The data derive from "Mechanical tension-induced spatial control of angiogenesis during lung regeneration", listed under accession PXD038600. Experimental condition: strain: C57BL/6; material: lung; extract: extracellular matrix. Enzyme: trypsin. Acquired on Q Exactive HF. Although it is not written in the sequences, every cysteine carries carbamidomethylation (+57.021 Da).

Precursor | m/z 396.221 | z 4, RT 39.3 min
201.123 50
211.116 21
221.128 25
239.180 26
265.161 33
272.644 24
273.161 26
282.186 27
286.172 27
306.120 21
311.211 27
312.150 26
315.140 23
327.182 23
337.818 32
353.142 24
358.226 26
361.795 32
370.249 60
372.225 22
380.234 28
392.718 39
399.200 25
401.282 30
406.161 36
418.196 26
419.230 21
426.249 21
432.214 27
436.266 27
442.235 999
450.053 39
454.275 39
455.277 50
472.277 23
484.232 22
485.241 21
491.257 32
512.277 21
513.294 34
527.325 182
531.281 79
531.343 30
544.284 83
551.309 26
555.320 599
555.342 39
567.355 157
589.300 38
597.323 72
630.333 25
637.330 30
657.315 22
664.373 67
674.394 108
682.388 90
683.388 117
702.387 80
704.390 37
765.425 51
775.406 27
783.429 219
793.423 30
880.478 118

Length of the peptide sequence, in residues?
Residue count: 14.

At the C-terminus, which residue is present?
The residue is lysine (K).

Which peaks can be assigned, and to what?
454.275 y4
567.355 y5 +I
682.388 y6 +D
783.429 y7 +T
880.478 y8 +P
419.230 y11 3+ +DLF
442.235 b4
555.320 b5 +L
702.387 b6 +F
380.234 y3-NH3
436.266 y4-H2O
664.373 y6-H2O
765.425 y7-H2O
211.116 b2-NH3
527.325 a5
674.394 a6
597.323 int. PTDIGL

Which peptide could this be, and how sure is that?
ARVDLFPTDIGLHK (99%)

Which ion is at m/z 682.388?
You are looking at y6 at m/z 682.388, which corresponds to the last 6 residues (DIGLHK), charge 1+.

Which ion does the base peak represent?
The peak at m/z 442.235 is b4: the first 4 residues (ARVD), charge 1+.

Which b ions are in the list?
b4, b5 and b6.

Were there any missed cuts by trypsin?
1 altogether: after R2.